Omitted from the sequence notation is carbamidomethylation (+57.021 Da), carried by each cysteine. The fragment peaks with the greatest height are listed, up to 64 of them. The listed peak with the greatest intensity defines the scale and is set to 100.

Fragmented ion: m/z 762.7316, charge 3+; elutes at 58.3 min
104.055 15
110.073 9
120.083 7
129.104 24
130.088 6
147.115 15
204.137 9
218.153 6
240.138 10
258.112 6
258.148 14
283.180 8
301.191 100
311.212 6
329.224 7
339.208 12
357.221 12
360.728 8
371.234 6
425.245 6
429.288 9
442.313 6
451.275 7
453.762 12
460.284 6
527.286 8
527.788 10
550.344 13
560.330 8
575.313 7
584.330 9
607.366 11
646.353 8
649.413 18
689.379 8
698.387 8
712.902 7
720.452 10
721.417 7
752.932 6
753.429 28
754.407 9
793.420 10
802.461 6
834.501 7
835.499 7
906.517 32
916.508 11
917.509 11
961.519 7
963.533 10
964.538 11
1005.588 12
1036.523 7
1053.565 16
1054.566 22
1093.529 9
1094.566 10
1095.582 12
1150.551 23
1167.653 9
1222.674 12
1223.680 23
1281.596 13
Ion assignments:
- 104.055: Imm-M
- 110.073: Imm-H
- 120.083: Imm-F
- 129.104: y1-H2O+
- 130.088: y1-NH3+
- 147.115: y1+
- 218.153: y2+
- 258.112: internal-AEG
- 360.728: b7++
- 451.275: b4+
- 453.762: b9++
- 460.284: y4+
- 550.344: b5+
- 575.313: y5+
- 646.353: y6+
- 649.413: b6+
- 720.452: b7+
- 793.420: y7+
- 906.517: b9+
- 1005.588: b10+
- 1093.529: y10+
- 1150.551: y11+
- 1281.596: y12+
ID: HSLIVVAEGVMGGNEFADELAK, probability 0.99
Mods: none | Formula: C100H160N26O33S | Calculated mass: 2285.1362 Da | Precursor mass error: +16.1 ppm | Backbone bonds with an ion: 14 of 21 | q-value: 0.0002 | From protein: ATP-dependent 6-phosphofructokinase (pfkA, A0A2R8A0G9) | Location: 215-236

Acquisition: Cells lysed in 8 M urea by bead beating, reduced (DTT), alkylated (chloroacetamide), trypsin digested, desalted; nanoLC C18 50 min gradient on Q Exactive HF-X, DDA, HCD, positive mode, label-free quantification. Sample details: material: bacterial cells; medium: meat simulation medium; time: exponential growth phase. Proteolytic enzyme: trypsin. The measurements used Q Exactive HF-X as the mass spectrometer and HCD for fragmentation.